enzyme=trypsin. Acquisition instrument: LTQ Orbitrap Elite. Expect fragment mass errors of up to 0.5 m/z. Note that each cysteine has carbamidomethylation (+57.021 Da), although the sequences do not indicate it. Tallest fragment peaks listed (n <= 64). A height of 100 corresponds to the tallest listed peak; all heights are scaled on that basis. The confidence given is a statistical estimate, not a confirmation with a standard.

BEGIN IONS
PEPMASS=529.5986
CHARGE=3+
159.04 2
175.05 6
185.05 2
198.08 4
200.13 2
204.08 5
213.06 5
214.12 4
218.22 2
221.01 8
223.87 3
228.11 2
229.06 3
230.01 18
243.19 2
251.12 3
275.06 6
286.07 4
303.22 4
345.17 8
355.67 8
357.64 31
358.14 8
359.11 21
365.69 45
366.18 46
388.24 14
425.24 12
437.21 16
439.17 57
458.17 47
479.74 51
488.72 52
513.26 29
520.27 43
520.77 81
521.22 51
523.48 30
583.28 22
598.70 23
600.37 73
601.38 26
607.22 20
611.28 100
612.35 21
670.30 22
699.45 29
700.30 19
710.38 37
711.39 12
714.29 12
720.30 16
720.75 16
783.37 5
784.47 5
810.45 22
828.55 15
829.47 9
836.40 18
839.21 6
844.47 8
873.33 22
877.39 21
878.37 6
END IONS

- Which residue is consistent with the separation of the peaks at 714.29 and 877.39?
  A difference of 163.10 is observed; it matches tyrosine (Y), residue mass 163.06.

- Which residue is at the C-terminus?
  K = lysine.

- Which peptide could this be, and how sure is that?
  ASRVNADYVESFTK [99%]

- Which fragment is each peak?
  159.04 is b(2) | 198.08 is y(3)++ | 355.67 is y(6)++ | 357.64 is b(7)++ | 437.21 is y(7)++ | 439.17 is b(8)++ | 479.74 is b(9)-H2O++ | 488.72 is b(9)++ | 523.48 is p-H2O+++ | 611.28 is y(5) | 612.35 is y(5) 13C | 670.30 is b(12)++ | 710.38 is y(6) | 711.39 is y(6) 13C | 714.29 is b(7) | 720.75 is b(13)++ | 873.33 is y(7) | 877.39 is b(8) | 878.37 is b(8) 13C

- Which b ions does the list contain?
  b2, b7, b8, b9, b12 and b13.

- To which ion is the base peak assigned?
  m/z 611.28 is assigned as y(5), that is, the last 5 residues (ESFTK), charge 1+.

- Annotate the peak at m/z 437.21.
  The annotation at m/z 437.21 is y(7)++, which stands for the last 7 residues (YVESFTK), charge 2+.

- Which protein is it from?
  ATP synthase subunit alpha (atpA, A0A1E7YX58), residues 302 to 315.